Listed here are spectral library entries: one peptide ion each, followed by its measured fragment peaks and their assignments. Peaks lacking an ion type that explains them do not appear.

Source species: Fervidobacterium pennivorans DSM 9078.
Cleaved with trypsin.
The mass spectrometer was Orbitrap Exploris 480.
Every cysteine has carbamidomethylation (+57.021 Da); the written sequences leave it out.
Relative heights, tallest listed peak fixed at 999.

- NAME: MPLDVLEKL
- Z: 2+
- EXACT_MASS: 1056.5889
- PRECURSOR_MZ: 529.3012
mz I(rel) ion
132.102 355 y1
201.103 233 a2
243.168 91 y2-NH3
260.196 701 y2
326.170 999 internal-PLD
328.186 368 internal-LDV
342.183 264 b3
371.226 198 y3-H2O
389.240 262 y3
425.238 575 internal-PLDV
441.269 87 internal-LDVL
463.781 836 y8 2+
502.322 274 y4
538.325 349 internal-PLDVL
556.280 122 b5
601.392 225 y5
667.365 357 internal-PLDVLE
698.406 121 y6-H2O
716.417 678 y6
829.499 546 y7
926.553 730 y8
Confidence in the match: 99%

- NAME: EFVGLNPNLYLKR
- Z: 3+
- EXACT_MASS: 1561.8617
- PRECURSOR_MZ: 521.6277
mz I(rel) ion
120.081 625 imm F
129.102 268 internal-VG-CO
136.076 195 imm Y
143.118 386 internal-GL-CO
157.097 62 internal-VG
171.113 222 internal-GL
175.119 238 y1
184.108 44 internal-NP-CO
200.140 61 y3-NH3 2+
212.103 209 internal-NP
228.134 97 internal-LN
249.124 637 a2
259.108 109 b2-H2O
270.182 46 internal-VGL
277.119 181 b2
285.156 105 internal-GLN
303.214 78 y2
325.187 56 internal-LNP
358.175 134 b3-H2O
384.224 45 internal-VGLN
403.748 40 y6 2+
415.198 79 b4-H2O
416.298 86 y3
443.761 106 y7-NH3 2+
452.274 628 y7 2+
500.784 107 y8-NH3 2+
509.295 205 y8 2+
579.362 243 y4
594.349 187 y10 2+
643.887 42 y11 2+
692.445 195 y5
789.464 55 y6-NH3
806.489 205 y6
886.514 93 y7-NH3
903.541 999 y7
1000.557 63 y8-NH3
1017.583 189 y8
Confidence in the match: 99%

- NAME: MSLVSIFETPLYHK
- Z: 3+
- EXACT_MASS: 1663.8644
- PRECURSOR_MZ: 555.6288
mz I(rel) ion
120.081 999 imm F
129.102 158 y1-H2O
130.086 65 y1-NH3
136.076 475 imm Y
147.113 91 y1
173.128 494 internal-SL-CO
183.149 84 internal-PL-CO
185.165 224 internal-LV-CO
187.107 94 internal-VS
191.085 274 a2
201.070 91 b2-H2O
201.123 428 internal-SL
211.144 53 internal-PL
213.160 93 internal-LV
219.080 203 b2
249.124 75 internal-FE-CO
266.160 154 y2-H2O
277.118 150 internal-FE
282.181 235 internal-SLV-H2O
284.171 337 y2
300.192 131 internal-SLV
301.129 105 internal-YH
314.154 197 b3-H2O
329.189 133 y5 2+
332.165 127 b3
348.193 56 internal-SIF
360.154 61 internal-FET-H2O
378.164 61 internal-FET
431.231 70 b4
447.235 197 y3
500.250 60 b5-H2O
517.770 53 y8 2+
518.266 67 b5
560.318 78 y4
657.370 631 y5
758.421 311 y6
869.452 70 y7-H2O
887.460 210 y7
1016.509 85 y8-H2O
1034.528 520 y8
1147.601 102 y9
1234.643 229 y10
Confidence in the match: 99%